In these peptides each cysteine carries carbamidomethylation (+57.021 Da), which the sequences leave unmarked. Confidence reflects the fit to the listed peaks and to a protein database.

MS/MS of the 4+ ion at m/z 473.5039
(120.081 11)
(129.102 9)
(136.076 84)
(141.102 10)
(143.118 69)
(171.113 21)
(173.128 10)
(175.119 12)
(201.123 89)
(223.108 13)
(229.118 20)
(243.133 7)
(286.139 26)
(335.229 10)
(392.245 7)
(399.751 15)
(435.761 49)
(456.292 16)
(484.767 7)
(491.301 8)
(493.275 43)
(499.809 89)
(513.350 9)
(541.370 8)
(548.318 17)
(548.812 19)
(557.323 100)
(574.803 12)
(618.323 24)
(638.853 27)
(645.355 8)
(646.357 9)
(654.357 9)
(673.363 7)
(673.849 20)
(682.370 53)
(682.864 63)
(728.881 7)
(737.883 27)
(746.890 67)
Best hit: GLDIESYDSLERPLRK 0.99
PTMs: none
Precursor error: +1.0 ppm
Explained intensity: 71%
Organism: Homo sapiens
Residues whose order the peaks leave open: G1-L2, P13-K16
Fragment assignments: 129.10 y1-H2O | 136.08 Imm-Y | 143.12 a2 | 171.11 b2 | 173.13 int. SL-CO | 201.12 int. SL | 229.12 int. LD | 243.13 int. IE | 286.14 b3 | 335.23 y5(2+) | 399.75 y6(2+) | 456.29 y7(2+) | 499.81 y8(2+) | 513.35 y4 | 548.32 y9-H2O(2+) | 548.81 y9-NH3(2+) | 557.32 y9(2+) | 638.85 y10(2+) | 673.36 y11-H2O(2+) | 682.37 y11(2+) | 737.88 y12-H2O(2+) | 746.89 y12(2+)

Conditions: The specimen is from Homo sapiens. Peptides were generated by digestion with trypsin. Fragmentation was carried out by HCD.